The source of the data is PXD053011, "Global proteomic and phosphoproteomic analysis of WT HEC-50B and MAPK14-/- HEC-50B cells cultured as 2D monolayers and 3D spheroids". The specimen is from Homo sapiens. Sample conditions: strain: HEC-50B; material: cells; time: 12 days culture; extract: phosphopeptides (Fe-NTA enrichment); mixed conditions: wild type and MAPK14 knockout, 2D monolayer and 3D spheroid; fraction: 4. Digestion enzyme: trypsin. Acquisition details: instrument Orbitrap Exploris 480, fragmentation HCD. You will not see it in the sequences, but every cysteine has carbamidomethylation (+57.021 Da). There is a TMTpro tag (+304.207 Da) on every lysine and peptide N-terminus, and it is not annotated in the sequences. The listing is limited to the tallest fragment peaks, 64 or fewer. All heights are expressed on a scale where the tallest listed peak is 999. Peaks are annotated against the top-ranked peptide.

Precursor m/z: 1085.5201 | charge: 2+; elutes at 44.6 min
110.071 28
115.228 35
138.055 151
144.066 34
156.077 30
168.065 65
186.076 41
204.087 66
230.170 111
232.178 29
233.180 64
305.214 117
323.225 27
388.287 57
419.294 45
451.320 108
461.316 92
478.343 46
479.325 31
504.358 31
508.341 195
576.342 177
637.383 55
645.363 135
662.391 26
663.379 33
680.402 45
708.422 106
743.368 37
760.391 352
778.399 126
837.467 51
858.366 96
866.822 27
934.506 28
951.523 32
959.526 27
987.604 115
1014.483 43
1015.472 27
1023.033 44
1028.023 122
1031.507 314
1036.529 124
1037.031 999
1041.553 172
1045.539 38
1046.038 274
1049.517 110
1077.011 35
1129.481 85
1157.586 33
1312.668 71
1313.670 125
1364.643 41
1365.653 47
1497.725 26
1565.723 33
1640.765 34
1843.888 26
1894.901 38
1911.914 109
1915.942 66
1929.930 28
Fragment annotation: y1+ +K at 451.320; y2+ +G at 508.341; y3+ +E at 637.383; y4+ +A at 708.422; y5+ +E at 837.467; y7+ +GF at 1041.553; y10+ +GVD at 1312.668; b1+ +R at 461.316; b2+ +D at 576.342; b4+ +S(ph)D at 858.366; b7+ +GVD at 1129.481; b3-H3PO4+ at 645.363; b4-H3PO4+ at 760.391; b7-H3PO4+ at 1031.507; b10-H3PO4+ at 1364.643; prec-H3PO4++ at 1036.529; prec-NH3++ at 1077.011; whole tag at 305.214; b10-H3PO4+ isotope at 1365.653
What it could be:
1) RDS(ph)DGVDGFEAEGK (99%)
Chemical formula: C76[13C]14H143N20[15N]4O35P | Precursor mass error: +0.9 ppm | Intensity explained: 40% | Bond coverage: 9 of 13 | Protein's organism: Homo sapiens